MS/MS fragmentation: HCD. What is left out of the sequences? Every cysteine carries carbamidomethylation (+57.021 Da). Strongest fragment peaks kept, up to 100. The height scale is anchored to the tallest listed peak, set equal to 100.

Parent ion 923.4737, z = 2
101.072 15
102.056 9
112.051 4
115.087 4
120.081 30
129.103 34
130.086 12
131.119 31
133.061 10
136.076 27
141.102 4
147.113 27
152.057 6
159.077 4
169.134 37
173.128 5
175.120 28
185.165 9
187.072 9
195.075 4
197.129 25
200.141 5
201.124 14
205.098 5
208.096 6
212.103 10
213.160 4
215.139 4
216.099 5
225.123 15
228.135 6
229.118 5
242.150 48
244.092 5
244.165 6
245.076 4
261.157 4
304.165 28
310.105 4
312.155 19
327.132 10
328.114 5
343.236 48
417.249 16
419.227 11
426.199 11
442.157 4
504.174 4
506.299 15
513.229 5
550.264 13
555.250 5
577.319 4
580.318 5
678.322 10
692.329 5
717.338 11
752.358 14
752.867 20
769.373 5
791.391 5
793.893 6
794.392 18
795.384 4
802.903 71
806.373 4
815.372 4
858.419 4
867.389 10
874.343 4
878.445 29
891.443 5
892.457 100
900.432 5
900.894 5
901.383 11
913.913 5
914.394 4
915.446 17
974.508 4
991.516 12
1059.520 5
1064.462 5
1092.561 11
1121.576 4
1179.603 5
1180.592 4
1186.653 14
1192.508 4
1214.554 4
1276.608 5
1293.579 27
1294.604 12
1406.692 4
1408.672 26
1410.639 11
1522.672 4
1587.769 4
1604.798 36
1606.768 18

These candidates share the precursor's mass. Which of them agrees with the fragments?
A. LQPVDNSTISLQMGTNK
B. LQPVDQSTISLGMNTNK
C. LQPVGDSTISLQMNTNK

A. Matched b and y ions stand at 13 for A, 6 for B and 6 for C.

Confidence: 99%
Identified fragments: 802.90 = y15++, 242.15 = b2, 1604.80 = y15, 129.10 = y1-H2O, 878.45 = y8, 147.11 = y1, 1408.67 = y13, 312.16 = PVD internal, 794.39 = y15-NH3++, 101.07 = imm. Q, 225.12 = b2-NH3, 550.26 = y5, 130.09 = y1-NH3, 991.52 = y9, 1092.56 = y10, 419.23 = y4, 426.20 = PVDN internal, 678.32 = y6, 793.89 = y15-H2O++, 1276.61 = y12-NH3, 1179.60 = y11, 513.23 = PVDNS internal, 974.51 = y9-NH3, 858.42 = y16-NH3++, 1587.77 = y15-NH3, 261.16 = y2